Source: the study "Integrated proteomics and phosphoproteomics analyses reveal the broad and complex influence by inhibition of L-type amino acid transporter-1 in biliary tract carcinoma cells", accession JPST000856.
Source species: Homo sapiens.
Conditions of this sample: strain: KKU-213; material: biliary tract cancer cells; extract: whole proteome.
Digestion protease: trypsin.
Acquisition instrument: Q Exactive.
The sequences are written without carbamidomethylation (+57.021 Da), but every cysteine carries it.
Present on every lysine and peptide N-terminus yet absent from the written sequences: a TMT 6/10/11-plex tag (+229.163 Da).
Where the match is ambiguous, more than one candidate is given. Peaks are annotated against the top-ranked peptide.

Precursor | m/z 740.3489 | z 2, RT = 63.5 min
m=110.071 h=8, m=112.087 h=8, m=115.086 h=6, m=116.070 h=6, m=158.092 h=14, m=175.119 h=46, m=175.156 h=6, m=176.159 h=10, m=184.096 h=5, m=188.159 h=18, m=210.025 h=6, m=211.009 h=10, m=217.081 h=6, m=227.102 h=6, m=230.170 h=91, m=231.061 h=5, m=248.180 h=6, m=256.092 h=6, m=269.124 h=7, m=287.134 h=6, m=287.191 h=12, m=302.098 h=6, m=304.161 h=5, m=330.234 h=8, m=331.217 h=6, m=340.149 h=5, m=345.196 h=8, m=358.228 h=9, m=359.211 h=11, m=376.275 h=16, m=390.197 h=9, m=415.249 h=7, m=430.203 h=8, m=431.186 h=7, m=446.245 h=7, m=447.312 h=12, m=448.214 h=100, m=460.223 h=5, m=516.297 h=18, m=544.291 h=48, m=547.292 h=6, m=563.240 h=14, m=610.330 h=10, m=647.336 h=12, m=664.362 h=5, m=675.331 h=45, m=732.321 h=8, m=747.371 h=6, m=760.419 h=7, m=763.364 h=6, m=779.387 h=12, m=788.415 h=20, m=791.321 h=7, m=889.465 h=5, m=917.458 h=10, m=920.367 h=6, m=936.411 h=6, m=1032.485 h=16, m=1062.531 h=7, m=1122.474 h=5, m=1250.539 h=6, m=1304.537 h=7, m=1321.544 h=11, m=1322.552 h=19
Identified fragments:
175.119 y1 +R
304.161 y2 +E
448.214 y4 +GS
563.240 y5 +D
936.411 y8 +MLE
1122.474 y10 +GE
287.191 b1 +G
358.228 b2 +A
415.249 b3 +G
544.291 b4 +E
675.331 b5 +M
788.415 b6 +L
917.458 b7 +E
1032.485 b8 +D
158.092 y1-NH3
287.134 y2-NH3
430.203 y4-H2O
431.186 y4-NH3
330.234 a2
516.297 a4
647.336 a5
760.419 a6
889.465 a7
217.081 int SE
302.098 int EDG
112.087 immonium R-NH3
230.170 tag ion
Assignment: GAGEMLEDGSER, 0.99
Modifications: only the fixed ones
Molecular formula: C56[13C]4H99N16[15N]O24S
Monoisotopic mass: 1478.6874 Da
Error: -2.8 ppm
Matched intensity: 64%
Cleavages seen: 10 of 11
Protein match: Anaphase-promoting complex subunit 16 (ANAPC16, Q96DE5)
Location: 41-52
Observed mass: 1478.683 Da
Order not fixed by the main ion series: G9-S10